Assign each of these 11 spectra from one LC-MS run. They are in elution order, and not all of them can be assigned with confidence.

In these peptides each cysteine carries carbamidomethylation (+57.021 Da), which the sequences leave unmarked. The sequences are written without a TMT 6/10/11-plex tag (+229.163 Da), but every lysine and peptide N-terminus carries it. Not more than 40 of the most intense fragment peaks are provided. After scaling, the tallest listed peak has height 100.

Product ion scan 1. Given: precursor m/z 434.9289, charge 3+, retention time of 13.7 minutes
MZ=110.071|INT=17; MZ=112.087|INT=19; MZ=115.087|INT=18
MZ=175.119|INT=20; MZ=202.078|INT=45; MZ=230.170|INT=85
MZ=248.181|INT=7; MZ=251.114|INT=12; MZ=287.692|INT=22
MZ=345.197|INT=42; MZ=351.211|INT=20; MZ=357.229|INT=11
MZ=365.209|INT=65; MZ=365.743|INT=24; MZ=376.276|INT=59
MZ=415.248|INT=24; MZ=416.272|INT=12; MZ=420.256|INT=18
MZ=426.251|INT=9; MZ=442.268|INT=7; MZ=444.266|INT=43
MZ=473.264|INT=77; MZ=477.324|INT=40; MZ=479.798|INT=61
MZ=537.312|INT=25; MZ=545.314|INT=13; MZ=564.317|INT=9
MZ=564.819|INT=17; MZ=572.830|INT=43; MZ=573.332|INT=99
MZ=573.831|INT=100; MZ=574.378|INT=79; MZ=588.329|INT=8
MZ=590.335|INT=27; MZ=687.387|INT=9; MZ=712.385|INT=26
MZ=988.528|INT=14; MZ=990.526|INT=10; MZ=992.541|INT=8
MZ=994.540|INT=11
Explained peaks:
y1 +K 376.276
y2 +T 477.324
y3 +P 574.378
y3^2 287.692
y4^2 +R 365.743
y6^2 +VE 479.798
b1 +D 345.197
b2 +V 444.266
b4^2 +ER 365.209
y4-17^2 357.229
b2-18 426.251
b4-17 712.385
a2 416.272
a3 545.314
Imm-R-17 112.087
tag ion 230.170
Putative peptide: DVERPTK - probable, 90%
Bonds covered: 6 of 6

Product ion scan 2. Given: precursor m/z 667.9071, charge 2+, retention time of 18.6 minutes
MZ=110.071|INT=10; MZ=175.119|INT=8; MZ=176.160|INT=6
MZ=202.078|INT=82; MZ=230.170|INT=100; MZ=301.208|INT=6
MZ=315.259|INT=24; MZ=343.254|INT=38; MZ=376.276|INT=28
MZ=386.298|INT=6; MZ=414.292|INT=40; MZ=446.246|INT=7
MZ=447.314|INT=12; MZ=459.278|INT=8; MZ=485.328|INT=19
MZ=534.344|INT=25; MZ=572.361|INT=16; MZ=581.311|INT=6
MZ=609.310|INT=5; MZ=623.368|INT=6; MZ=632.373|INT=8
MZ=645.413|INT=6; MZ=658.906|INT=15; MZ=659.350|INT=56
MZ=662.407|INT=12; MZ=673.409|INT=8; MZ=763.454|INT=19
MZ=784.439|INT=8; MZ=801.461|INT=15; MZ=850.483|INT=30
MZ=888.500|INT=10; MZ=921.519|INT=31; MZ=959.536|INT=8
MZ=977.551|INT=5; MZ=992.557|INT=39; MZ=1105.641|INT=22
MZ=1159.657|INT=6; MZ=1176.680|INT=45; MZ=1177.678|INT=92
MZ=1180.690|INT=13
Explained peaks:
y1 +K 376.276
y2 +A 447.314
y3 +S 534.344
y4 +Q 662.407
y5 +T 763.454
y6 +S 850.483
y7 +A 921.519
y8 +A 992.557
b1 +L 343.254
b2 +A 414.292
b3 +A 485.328
b4 +S 572.361
b5 +T 673.409
b6 +Q 801.461
b7 +S 888.500
b8 +A 959.536
b6-17 784.439
a1 315.259
a2 386.298
a5 645.413
precursor-18^2 658.906
tag ion 230.170
Putative peptide: LAASTQSAK - secure, 99%
Bonds covered: 8 of 8

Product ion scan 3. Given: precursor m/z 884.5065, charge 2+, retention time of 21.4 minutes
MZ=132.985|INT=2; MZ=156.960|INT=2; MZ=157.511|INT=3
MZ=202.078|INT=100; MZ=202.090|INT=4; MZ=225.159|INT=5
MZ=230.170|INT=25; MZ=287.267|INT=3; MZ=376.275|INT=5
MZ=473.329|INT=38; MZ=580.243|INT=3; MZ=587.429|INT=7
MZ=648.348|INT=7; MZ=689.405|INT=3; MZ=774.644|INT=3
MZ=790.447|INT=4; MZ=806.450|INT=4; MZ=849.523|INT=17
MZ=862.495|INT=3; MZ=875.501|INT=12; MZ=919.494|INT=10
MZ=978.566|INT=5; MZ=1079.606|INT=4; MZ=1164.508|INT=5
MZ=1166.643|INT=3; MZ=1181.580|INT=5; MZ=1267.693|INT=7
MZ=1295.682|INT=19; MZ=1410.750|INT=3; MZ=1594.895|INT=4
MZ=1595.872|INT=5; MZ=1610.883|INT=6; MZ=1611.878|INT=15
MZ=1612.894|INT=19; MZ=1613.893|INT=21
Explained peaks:
y1 +K 376.275
y2 +P 473.329
y4 +SE 689.405
y5 +T 790.447
y6 +E 919.494
y8 +FD 1181.580
b1 +K 587.429
b3 +FD 849.523
b4 +E 978.566
b5 +T 1079.606
b6 +S 1166.643
b7 +E 1295.682
b7^2 648.348
a7 1267.693
precursor-18^2 875.501
tag ion 230.170
Putative peptide: KFDETSEPK - probable, 95%
Bonds covered: 7 of 8

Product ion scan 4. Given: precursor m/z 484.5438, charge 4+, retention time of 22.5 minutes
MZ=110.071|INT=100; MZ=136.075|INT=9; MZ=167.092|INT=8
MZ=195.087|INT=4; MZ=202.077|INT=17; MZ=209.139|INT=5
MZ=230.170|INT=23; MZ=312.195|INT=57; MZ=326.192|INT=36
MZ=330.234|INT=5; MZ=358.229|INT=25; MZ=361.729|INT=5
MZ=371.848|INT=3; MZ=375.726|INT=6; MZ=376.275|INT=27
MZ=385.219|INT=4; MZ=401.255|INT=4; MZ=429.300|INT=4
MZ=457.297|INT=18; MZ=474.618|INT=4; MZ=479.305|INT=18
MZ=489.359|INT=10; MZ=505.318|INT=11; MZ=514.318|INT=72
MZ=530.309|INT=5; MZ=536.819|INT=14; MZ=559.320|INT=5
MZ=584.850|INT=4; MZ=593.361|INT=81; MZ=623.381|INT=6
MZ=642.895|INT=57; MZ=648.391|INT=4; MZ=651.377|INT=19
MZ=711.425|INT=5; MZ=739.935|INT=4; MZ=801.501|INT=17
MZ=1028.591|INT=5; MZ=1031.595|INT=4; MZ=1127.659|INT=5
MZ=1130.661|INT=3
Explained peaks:
y1 +K 376.275
y2 +L 489.359
y5 +PSQ 801.501
y5^2 401.255
y6^2 +R 479.305
y7^2 +D 536.819
y8^2 +L 593.361
y9^2 +V 642.895
y10^2 +H 711.425
y10^3 474.618
y11^2 +G 739.935
b1 +Q 358.229
b2 +V 457.297
b3 +G 514.318
b4 +H 651.377
b4^2 326.192
b5^2 +V 375.726
y8-17^2 584.850
b8-17^2 559.320
a1 330.234
a2 429.300
a4 623.381
GH-28 internal 167.092
GH internal 195.087
LDR internal 385.219
Imm-H 110.071
tag ion 230.170
Putative peptide: QVGHVLDRPSQLK - secure, 99%
Bonds covered: 10 of 12

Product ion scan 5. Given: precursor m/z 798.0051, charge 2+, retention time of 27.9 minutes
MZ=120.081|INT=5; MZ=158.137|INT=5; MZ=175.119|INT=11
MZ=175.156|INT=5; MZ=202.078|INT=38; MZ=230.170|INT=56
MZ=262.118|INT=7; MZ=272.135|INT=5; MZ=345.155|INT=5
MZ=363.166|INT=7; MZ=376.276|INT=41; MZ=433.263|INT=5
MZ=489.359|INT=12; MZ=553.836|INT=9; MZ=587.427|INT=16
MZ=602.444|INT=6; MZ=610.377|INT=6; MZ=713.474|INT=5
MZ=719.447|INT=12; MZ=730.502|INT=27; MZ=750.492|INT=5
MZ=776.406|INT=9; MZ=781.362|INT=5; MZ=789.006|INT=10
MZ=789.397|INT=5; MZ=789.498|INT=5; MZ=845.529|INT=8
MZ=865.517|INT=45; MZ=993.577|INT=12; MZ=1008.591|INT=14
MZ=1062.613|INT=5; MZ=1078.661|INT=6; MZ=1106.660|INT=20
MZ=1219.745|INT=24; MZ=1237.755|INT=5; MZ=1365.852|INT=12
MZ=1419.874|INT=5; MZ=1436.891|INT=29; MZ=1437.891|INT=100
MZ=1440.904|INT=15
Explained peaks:
y1 +K 376.276
y2 +I 489.359
y3 +L 602.444
y4 +Q 730.502
y5 +D 845.529
y6 +Y 1008.591
b1 +K 587.427
b2 +Y 750.492
b3 +D 865.517
b4 +Q 993.577
b5 +L 1106.660
b5^2 553.836
b6 +I 1219.745
b6^2 610.377
y4-17 713.474
a5 1078.661
precursor-18^2 789.006
precursor-17^2 789.498
tag ion 230.170
Putative peptide: KYDQLIK - probable, 90%
Bonds covered: 6 of 6

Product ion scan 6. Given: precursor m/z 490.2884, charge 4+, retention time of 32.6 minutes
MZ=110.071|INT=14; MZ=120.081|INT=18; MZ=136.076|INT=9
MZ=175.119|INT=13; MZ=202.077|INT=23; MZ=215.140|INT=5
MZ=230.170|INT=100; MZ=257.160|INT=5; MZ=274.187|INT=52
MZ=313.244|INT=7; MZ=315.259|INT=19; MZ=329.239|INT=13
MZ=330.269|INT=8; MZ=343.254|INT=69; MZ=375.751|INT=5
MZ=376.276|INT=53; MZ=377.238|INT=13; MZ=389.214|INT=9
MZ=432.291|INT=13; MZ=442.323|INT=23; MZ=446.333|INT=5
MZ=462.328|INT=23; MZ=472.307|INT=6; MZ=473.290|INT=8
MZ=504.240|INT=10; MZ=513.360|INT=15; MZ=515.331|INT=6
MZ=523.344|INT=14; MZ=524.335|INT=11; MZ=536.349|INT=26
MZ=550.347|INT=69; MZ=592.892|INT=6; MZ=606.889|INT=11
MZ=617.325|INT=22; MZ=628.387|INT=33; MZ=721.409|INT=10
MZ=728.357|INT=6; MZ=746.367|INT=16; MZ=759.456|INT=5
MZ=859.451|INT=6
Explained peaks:
y1 +R 175.119
y2 +V 274.187
y3 +D 389.214
y4 +D 504.240
y5 +L 617.325
y6 +E 746.367
y7 +L 859.451
b1 +V 329.239
b2 +L 442.323
b3 +A 513.360
b4 +D 628.387
b6^2 +NK 550.347
b7^2 +L 606.889
y2-17 257.160
y6-18 728.357
tag ion 230.170
Putative peptide: VLADNKLELDDVR - secure, 99%
Bonds covered: 11 of 12

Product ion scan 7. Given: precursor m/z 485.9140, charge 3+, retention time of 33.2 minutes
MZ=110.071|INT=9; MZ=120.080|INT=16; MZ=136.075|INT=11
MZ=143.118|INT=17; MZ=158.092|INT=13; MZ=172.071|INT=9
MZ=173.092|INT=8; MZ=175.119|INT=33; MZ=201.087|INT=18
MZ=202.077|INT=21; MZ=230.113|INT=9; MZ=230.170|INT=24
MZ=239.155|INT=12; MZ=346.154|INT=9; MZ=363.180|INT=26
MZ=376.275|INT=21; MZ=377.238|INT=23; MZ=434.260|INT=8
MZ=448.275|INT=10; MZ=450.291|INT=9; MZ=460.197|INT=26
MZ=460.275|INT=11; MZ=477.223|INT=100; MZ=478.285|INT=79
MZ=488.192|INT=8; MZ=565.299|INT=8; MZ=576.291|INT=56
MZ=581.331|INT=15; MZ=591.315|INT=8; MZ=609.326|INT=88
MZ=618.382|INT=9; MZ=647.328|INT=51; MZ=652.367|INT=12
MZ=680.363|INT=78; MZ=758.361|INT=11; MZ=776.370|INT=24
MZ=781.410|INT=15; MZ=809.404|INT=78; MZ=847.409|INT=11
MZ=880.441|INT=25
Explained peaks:
y1 +R 175.119
y3 +GM 363.180
y4 +N 477.223
y5 +V 576.291
y6 +A 647.328
y7 +E 776.370
y8 +A 847.409
b1 +F 377.238
b2 +T 478.285
b3 +M 609.326
b4 +A 680.363
b5 +E 809.404
b6 +A 880.441
y1-17 158.092
y3-17 346.154
y4-17 460.197
y7-18 758.361
b2-18 460.275
b3-18 591.315
a2 450.291
a3 581.331
a4 652.367
a5 781.410
NG internal 172.071
AE-28 internal 173.092
AE internal 201.087
Imm-F 120.080
tag ion 230.170
Putative peptide: FTMAEAVNGMR - secure, 99%
Bonds covered: 9 of 10

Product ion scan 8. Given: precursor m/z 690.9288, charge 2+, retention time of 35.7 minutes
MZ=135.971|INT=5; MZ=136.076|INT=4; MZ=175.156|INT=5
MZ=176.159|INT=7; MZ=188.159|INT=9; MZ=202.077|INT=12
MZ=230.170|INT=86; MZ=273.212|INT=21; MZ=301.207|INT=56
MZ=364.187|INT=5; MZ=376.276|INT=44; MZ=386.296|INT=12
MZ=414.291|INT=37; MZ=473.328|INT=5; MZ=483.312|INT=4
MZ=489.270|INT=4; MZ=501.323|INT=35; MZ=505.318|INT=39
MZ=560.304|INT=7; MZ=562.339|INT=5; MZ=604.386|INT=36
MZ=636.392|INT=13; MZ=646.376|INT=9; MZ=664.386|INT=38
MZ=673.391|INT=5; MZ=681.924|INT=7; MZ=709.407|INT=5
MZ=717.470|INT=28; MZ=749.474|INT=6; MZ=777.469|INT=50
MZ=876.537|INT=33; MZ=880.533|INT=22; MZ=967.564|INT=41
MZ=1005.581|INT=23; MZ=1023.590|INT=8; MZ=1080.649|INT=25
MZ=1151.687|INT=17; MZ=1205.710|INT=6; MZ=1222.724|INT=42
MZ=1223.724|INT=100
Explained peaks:
y1 +K 376.276
y2 +E 505.318
y3 +V 604.386
y4 +L 717.470
y5 +Y 880.533
y6 +S 967.564
y7 +L 1080.649
b1 +A 301.207
b2 +L 414.291
b3 +S 501.323
b4 +Y 664.386
b5 +L 777.469
b6 +V 876.537
b7 +E 1005.581
b3-18 483.312
b4-18 646.376
a1 273.212
a2 386.296
a3 473.328
a4 636.392
a5 749.474
precursor-18^2 681.924
LSY internal 364.187
Imm-Y 136.076
tag ion 230.170
Putative peptide: ALSYLVEK - secure, 99%
Bonds covered: 7 of 7

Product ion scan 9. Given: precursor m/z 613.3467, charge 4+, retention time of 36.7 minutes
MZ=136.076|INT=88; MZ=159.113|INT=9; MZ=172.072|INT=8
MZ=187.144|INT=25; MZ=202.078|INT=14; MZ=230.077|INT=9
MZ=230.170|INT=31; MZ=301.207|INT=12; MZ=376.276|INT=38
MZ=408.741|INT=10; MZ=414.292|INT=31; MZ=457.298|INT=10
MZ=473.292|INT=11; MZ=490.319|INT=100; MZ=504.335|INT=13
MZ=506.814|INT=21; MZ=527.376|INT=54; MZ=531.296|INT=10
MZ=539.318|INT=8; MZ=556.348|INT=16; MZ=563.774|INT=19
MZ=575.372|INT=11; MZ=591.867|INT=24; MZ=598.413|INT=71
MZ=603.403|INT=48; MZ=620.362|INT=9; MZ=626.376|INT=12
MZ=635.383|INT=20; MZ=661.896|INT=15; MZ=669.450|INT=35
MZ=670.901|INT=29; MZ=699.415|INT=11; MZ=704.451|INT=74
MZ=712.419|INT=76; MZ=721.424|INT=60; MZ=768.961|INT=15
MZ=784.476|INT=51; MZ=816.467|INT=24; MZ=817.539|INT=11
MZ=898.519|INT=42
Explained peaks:
y1 +K 376.276
y2 +N 490.319
y3 +L 603.403
y4 +T 704.451
y5 +L 817.539
b1 +A 301.207
b2 +I 414.292
b3 +L 527.376
b4 +A 598.413
b5 +A 669.450
b6 +D 784.476
b7 +N 898.519
y2-17 473.292
NG internal 172.072
DN internal 230.077
Imm-Y 136.076
tag ion 230.170
Putative peptide: AILAADNYSVNGNTLTLNK - uncertain, 50% or ALLAADNYSVNGNTLTLNK - uncertain, 50%
Leucine and isoleucine cannot be told apart here.

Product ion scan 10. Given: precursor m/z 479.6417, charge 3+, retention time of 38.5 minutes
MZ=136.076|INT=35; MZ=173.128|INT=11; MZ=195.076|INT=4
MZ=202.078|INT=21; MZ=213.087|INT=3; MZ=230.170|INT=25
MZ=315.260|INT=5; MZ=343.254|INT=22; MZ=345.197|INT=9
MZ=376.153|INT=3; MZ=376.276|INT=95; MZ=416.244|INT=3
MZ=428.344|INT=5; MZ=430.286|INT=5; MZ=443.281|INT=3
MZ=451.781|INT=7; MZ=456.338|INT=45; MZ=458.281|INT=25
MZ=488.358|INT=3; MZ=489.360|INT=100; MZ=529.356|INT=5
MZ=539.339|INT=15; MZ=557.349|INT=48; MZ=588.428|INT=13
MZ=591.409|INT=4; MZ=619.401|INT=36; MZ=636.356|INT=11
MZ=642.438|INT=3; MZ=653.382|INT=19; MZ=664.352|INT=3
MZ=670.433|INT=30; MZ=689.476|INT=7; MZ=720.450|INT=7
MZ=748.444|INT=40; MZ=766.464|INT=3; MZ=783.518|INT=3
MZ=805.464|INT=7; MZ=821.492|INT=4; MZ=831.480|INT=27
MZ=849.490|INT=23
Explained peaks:
y1 +K 376.276
y2 +L 489.360
y3 +V 588.428
y4 +T 689.476
b1 +L 343.254
b2 +I 456.338
b3 +Y 619.401
b4 +E 748.444
b5 +T 849.490
b5-18 831.480
a1 315.260
a2 428.344
a3 591.409
a4 720.450
a5 821.492
Imm-Y 136.076
tag ion 230.170
Putative peptide: LIYETVLK - secure, 98%
Bonds covered: 7 of 7

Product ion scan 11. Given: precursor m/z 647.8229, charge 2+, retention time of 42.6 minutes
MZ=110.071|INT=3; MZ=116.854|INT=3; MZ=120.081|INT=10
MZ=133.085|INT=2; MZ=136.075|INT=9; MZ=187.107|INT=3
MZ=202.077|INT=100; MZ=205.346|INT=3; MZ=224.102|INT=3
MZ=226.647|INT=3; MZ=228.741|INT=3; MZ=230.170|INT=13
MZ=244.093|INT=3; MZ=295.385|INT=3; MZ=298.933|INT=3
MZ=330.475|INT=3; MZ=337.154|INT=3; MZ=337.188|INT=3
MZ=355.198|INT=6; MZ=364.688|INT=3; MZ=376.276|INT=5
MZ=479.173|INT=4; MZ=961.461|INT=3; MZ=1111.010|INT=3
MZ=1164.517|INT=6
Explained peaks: -
Putative peptide: no confident match

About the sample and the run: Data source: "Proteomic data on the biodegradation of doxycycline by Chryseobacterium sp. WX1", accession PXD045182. Sample species: Chryseobacterium sp. P567. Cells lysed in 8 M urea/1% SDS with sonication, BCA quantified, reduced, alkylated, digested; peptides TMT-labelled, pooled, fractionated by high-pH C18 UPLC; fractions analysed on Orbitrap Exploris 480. The sample: strain: WX1; material: cells; time: 24 h; medium: doxycycline degradation medium. Protease used: trypsin. Mass spectrometer: Orbitrap Exploris 480. Fragmentation method: HCD.